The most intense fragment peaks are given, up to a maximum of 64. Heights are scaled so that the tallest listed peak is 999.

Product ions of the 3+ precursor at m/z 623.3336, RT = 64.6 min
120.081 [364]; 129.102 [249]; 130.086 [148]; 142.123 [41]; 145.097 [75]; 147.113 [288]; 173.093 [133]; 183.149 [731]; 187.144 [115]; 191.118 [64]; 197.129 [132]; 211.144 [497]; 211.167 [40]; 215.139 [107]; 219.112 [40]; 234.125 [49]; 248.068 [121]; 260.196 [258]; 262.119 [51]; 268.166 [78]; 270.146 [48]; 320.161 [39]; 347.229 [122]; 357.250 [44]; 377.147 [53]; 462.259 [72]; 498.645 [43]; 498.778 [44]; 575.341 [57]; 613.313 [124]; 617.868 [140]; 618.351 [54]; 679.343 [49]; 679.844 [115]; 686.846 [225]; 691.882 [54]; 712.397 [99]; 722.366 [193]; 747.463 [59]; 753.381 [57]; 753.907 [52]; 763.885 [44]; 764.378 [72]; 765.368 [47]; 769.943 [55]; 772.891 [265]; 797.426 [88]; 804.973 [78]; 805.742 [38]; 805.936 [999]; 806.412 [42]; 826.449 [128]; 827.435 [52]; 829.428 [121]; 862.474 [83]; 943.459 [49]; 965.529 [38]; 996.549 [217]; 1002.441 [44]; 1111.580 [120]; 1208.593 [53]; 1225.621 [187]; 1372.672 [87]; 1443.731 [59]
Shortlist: no reliable match
Observed mass: 1866.979 Da

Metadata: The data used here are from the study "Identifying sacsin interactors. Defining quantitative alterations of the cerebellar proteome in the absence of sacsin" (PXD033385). The study's record names Homo sapiens and Mus musculus. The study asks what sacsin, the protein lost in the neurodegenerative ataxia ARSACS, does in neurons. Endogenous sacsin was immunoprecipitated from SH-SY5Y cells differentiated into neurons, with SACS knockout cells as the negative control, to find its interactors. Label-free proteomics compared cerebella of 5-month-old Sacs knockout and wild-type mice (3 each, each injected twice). Mouse cerebellum lysed in 8 M urea, in-solution trypsin digestion, label-free nLC-ESI-MS/MS on Orbitrap Exploris 480; sacsin immunoprecipitation eluates from differentiated SH-SY5Y cells analysed on Q Exactive HF. Experimental condition: strain: C57BL/6; material: cerebellum; genotype: Sacs knockout; extract: whole tissue lysate (8 M urea); method: Orbitrap Exploris 480. Cleavage enzyme: trypsin. MS2 fragmentation method: HCD.